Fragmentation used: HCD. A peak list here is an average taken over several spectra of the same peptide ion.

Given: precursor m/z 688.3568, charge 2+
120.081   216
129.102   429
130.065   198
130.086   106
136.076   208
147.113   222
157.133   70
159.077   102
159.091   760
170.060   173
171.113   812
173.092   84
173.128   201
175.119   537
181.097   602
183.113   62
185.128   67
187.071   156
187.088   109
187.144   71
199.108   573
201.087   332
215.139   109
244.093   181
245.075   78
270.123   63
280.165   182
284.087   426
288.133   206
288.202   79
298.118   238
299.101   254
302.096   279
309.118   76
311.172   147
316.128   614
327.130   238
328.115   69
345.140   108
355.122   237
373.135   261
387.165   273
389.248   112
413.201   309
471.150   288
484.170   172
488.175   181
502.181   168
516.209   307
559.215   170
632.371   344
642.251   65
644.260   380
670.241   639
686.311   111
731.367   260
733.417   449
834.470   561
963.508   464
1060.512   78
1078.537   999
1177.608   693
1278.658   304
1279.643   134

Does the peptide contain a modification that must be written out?
No, none to report.

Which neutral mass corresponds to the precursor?
That works out to 1374.699 Da: (m/z − 1.00728) × 2.

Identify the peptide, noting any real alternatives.
PTVDETTGSVTLR 99%

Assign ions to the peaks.
internal TG: 159.077
a2: 171.113
y1: 175.119
b2-18: 181.097
internal TL-28: 187.144
b2: 199.108
internal TL: 215.139
internal DE: 245.075
b3-18: 280.165
y2: 288.202
y3: 389.248
b4: 413.201
y6: 632.371
y7: 733.417
y8: 834.470
y9: 963.508
y10-18: 1060.512
y10: 1078.537
y11: 1177.608
y12: 1278.658
y12 13C: 1279.643

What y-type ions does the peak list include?
y1, y2, y3, y6, y7, y8, y9, y10, y11 and y12.

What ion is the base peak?
What appears at m/z 1078.537 is y10, namely the last 10 residues (DETTGSVTLR), charge 1+.